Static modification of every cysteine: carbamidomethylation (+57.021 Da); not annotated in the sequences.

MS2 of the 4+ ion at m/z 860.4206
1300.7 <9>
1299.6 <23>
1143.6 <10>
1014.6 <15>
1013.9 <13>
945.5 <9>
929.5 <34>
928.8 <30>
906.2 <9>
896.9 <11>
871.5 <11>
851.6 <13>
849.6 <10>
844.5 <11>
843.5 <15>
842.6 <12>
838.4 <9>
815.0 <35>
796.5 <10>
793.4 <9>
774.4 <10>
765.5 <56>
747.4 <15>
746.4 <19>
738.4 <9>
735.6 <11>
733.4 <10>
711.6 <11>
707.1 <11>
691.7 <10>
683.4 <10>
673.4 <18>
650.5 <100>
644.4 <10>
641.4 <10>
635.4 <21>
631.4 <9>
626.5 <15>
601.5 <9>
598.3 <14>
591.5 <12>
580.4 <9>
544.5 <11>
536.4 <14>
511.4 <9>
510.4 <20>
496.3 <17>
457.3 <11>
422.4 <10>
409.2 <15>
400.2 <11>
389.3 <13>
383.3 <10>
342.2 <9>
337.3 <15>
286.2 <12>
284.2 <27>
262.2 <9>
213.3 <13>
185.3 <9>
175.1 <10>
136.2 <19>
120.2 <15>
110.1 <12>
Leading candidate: AAEHSLESGHYSLM[Oxidation]VLDLGLPDEDGLHFLTR
Confidence in the match: very high, 99%
Other possibilities: -
Chemical formula: C151H232N40O50S
Monoisotopic mass: 3437.6562 Da
Precursor mass error: -0.8 ppm
Intensity explained: 53%
Neutral mass: 3437.653 Da
Stretches of unproven order: A1-H4, L6-E7, S8-H10, Y11-S12, L13-M14, D17-L18, P21-D22, E23-D24, G25-L26, L29-T30
Interpreted peaks:
110.1,immonium H
120.2,immonium F
136.2,immonium Y
175.1,y(1)
337.3,y(5)++
389.3,y(3)
409.2,b(4)
422.4,y(7)++
496.3,b(5)
510.4,b(10)++
536.4,y(4)
544.5,y(9)++
635.4,b(12)++
650.5,y(11)++
673.4,y(5)
707.1,y(12)++
735.6,y(13)++
738.4,b(7)
765.5,b(14)++
815.0,b(15)++
843.5,y(7)
849.6,y(15)++
871.5,b(16)++
906.2,y(16)++
1013.9,b(19)++
1299.6,y(11)
1300.7,y(11) M+1

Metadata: Sample details: organism: Salmonella enterica serovar Typhimurium; material: cells; medium: M9CA medium with glucose. Protease for the digest: trypsin. These spectra were measured on Orbitrap Fusion Lumos. MS2 resolution: low (0.5 m/z tolerance).